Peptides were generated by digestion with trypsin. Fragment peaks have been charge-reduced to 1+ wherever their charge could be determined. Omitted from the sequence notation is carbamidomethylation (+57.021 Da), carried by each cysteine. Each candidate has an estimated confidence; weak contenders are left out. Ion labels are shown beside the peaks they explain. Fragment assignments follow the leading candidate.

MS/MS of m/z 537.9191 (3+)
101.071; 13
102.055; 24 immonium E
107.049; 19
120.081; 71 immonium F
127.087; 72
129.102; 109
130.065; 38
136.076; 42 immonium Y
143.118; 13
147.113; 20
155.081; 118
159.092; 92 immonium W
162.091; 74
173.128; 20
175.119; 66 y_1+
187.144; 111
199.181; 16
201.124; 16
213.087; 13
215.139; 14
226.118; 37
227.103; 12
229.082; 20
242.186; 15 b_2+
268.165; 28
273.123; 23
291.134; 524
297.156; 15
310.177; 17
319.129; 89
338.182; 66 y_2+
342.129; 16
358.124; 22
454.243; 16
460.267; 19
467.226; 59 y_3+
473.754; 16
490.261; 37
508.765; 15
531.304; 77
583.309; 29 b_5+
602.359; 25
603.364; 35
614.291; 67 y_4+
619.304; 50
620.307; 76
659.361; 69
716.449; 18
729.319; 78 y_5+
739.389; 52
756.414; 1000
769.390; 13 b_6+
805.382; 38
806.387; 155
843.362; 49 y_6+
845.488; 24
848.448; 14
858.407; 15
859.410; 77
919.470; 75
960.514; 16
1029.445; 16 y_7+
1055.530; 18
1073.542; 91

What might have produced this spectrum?
* LKDPEWNDFEYR	0.99